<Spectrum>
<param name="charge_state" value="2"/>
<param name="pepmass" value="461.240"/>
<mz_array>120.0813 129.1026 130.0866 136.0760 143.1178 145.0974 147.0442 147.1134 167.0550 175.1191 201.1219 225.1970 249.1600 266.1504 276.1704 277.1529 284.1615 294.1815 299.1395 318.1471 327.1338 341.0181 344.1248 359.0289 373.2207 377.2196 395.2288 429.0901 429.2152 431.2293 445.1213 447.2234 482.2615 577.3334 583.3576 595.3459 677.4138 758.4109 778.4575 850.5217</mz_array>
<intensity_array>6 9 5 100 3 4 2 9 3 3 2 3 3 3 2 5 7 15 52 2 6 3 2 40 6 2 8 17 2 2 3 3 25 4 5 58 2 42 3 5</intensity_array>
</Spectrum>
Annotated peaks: imm(F) (120.0813), y1-H2O (129.1026), y1-NH3 (130.0866), imm(Y) (136.0760), y1 (147.1134), int. LS (201.1219), y2-H2O (276.1704), y2-NH3 (277.1529), y2 (294.1815), a2 (299.1395), b2 (327.1338), y3-H2O (377.2196), y3 (395.2288), y4 (482.2615), y5-H2O (577.3334), y5 (595.3459), y6 (758.4109)
Top hit: YYLSTFK, 0.99
Elemental formula: C46H64N8O12; Theoretical neutral mass: 920.4644 Da; Bond coverage: 6 of 6; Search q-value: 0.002; Precursor neutral mass: 920.465 Da

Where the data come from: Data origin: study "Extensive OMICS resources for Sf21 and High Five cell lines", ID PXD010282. The study covers Spodoptera frugiperda and Trichoplusia ni. Sample conditions: strain: High Five; material: cells; extract: tryptic peptides, high pH reversed-phase prefractionated; method: MaxQuant Andromeda peak list, HCD FTMS. For digestion, trypsin was used. Where isotope peaks gave a fragment's charge, it was converted to its singly charged m/z.